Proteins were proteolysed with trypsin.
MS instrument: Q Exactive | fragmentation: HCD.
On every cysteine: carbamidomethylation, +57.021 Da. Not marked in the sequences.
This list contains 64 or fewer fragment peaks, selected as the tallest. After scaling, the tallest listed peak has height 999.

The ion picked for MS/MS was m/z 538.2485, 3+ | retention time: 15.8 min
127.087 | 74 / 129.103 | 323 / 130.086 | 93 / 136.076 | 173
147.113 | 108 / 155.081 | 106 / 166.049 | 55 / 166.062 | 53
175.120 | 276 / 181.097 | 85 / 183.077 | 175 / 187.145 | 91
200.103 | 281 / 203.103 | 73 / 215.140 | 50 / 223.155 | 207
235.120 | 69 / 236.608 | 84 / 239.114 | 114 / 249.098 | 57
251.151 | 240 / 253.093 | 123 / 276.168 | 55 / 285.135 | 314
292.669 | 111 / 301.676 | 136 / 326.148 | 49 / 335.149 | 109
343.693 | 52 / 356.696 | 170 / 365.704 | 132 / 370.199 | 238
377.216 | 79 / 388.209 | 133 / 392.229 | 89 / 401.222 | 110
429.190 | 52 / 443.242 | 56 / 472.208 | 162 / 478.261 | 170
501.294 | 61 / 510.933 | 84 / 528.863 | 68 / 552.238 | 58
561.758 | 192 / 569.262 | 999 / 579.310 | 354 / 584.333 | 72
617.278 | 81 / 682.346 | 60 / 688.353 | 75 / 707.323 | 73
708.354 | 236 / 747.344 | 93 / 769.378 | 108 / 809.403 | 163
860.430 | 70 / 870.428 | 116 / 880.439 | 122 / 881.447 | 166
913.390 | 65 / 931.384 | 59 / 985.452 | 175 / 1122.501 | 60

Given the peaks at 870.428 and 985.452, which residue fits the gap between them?
Delta = 115.024; match: aspartate (D) (residue mass 115.027).

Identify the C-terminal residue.
R, that is, arginine.

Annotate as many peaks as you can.
175.120  y1
335.149  y2
472.208  y3
236.608  y3++
569.262  y4
285.135  y4++
682.346  y5
769.378  y6
870.428  y7
985.452  y8
1122.501  y9
561.758  y9++
707.323  y11++
200.103  b2
931.384  b8
552.238  y4-NH3
617.278  y10-NH3++
183.077  b2-NH3
235.120  PH internal
253.093  HD internal
429.190  YQH internal
136.076  Y immonium

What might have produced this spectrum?
#1 AQYQHDTSLPHCR (0.99)
Likely also present: HIHITQATETTTTR, charge 3, m/z 537.28; its peaks: b2 251.151, y2 276.168, y3 377.216, b3 388.209, y4 478.261, b4 501.294, y5 579.310, y6 708.354, y7 809.403, y8 880.439